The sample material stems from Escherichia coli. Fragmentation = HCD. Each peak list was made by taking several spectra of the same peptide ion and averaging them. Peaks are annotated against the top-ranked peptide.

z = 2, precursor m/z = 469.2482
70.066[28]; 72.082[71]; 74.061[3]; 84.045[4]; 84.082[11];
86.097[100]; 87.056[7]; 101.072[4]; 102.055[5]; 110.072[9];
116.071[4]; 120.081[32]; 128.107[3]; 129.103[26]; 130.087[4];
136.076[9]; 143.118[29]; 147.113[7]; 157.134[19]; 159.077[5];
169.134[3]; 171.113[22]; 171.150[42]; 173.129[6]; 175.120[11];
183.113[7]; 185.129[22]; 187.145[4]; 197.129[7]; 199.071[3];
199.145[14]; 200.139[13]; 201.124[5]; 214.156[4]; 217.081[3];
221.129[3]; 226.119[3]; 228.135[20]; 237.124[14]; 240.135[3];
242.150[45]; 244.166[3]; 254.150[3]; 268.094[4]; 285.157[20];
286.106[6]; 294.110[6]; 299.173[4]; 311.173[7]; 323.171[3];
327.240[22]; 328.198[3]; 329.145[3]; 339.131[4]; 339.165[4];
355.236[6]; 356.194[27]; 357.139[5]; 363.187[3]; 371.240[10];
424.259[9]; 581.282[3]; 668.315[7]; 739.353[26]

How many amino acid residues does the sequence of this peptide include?
8 residues long.

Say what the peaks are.
y1 at 175.120 | y4 at 581.282 | y5 at 668.315 | y6 at 739.353 | b2 at 199.145 | a2 at 171.150 | imm V at 72.082 | imm Y at 136.076

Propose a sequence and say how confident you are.
VVASYGWR (confidence 0.99)

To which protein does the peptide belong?
Low affinity potassium transport system protein Kup (kup, P63183), residues 536 to 543.